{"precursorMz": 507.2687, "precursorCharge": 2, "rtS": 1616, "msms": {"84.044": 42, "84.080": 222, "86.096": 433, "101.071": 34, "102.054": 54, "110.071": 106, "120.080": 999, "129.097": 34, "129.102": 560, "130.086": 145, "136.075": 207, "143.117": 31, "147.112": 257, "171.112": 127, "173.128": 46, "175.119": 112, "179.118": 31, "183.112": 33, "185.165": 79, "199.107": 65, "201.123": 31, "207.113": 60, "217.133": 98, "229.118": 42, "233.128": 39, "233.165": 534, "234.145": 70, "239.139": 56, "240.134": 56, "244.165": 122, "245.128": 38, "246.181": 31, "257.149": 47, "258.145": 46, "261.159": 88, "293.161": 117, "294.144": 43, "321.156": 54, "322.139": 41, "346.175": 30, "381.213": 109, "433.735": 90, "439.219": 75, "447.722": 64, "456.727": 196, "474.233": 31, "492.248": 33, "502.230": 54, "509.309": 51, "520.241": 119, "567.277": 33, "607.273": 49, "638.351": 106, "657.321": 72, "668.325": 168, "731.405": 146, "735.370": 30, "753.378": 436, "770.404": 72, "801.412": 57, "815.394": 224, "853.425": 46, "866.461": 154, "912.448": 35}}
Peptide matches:
- FLDEKFSK (confidence 99%)
Chemical formula: C48H72N10O14; Calculated monoisotopic mass: 1012.5229 Da; Error: -0.1 ppm; Share of listed intensity explained: 61%; Bonds covered: 7 of 7; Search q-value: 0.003
What each peak is:
m/z 84.044: imm. E-H2O
m/z 84.080: imm. K-NH3
m/z 86.096: imm. L/I
m/z 102.054: imm. E
m/z 120.080: imm. F
m/z 129.102: y1-H2O+
m/z 130.086: y1-NH3+
m/z 147.112: y1+
m/z 201.123: internal-LD-CO
m/z 229.118: internal-LD
m/z 233.165: a2+
m/z 234.145: y2+
m/z 240.134: internal-EK-H2O
m/z 258.145: internal-EK
m/z 261.159: b2+
m/z 381.213: y3+
m/z 433.735: y7++
m/z 492.248: internal-EKFS
m/z 509.309: y4+
m/z 520.241: internal-DEKF
m/z 638.351: y5+
m/z 735.370: y6-H2O+
m/z 753.378: y6+
m/z 866.461: y7+

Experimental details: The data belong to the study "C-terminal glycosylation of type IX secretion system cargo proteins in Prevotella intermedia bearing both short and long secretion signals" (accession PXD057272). Organism of origin: Prevotella intermedia ATCC 25611 = DSM 20706. The sample: strain: ATCC 25611; medium: brain-heart infusion and tryptic soy broth with hemin, vitamin K and cysteine; time: 24 h growth. Protease used: trypsin. The experiment used Orbitrap Fusion Lumos as its mass spectrometer.